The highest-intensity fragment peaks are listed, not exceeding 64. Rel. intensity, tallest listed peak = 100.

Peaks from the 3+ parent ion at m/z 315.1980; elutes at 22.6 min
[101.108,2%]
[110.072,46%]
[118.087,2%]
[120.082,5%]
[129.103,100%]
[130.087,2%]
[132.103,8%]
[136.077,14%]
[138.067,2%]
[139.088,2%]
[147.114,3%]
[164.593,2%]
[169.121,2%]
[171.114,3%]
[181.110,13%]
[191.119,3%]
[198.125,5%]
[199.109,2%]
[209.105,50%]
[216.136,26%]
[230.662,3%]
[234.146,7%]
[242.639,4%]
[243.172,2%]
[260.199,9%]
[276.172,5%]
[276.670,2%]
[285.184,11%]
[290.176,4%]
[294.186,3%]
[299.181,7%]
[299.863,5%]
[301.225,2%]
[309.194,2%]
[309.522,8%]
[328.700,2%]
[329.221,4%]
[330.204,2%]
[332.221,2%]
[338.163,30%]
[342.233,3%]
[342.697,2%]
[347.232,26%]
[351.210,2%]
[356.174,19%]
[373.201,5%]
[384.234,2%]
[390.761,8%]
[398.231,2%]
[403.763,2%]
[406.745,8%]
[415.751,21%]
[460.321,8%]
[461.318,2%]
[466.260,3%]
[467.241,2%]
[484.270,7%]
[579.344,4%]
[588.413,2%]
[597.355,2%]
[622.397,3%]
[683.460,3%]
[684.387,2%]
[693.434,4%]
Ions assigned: 132.103 [y_1 +I]; 260.199 [y_2 +K]; 347.232 [y_3 +S]; 460.321 [y_4 +I]; 230.662 [y_4^2+]; 588.413 [y_5 +K]; 403.763 [y_7^2+ +AF]; 209.105 [b_2 +HA]; 356.174 [b_3 +F]; 484.270 [b_4 +K]; 242.639 [b_4^2+]; 597.355 [b_5 +I]; 299.181 [b_5^2+]; 684.387 [b_6 +S]; 342.697 [b_6^2+]; 406.745 [b_7^2+ +K]; 243.172 [y_2-17]; 329.221 [y_3-18]; 330.204 [y_3-17]; 338.163 [b_3-18]; 466.260 [b_4-18]; 467.241 [b_4-17]; 579.344 [b_5-18]; 290.176 [b_5-18^2+]; 398.231 [b_7-17^2+]; 181.110 [a_2]; 309.194 [precursor-18^3+]; 309.522 [precursor-17^3+]; 198.125 [internal SK-18]; 216.136 [internal SK]; 276.172 [internal FK]; 101.108 [immonium K]; 110.072 [immonium H]; 120.082 [immonium F]
Top hit: HAFKISKI (very strong)
Mods: none
Molecular formula: C45H74N12O10
Calculated mass: 942.5651 Da
Intensity explained: 59%
Bonds covered: 7 of 7
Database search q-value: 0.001
From protein: U3 small nucleolar RNA-associated protein 4 homolog (UTP4, Q969X6)
Position in protein: 639-646
Organism: Homo sapiens
Neutral mass: 942.572 Da

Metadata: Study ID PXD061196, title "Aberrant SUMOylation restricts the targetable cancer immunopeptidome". The sample was taken from Homo sapiens. Cells lysed in 1% CHAPS; HLA-A/B/C complexes immunopurified with W6/32 antibody, peptides eluted with 1% TFA, C18 desalted; nano-LC-MS/MS data-dependent acquisition on Orbitrap, unspecific Byonic search with netMHCpan binding assignment. The sample: strain: Karpas-1106P; material: cells (cell line); health: primary mediastinal large B-cell lymphoma; extract: HLA class-I bound peptides (W6/32 immunopurification). Protease: none. The measurements used Q Exactive as the mass spectrometer and HCD for fragmentation.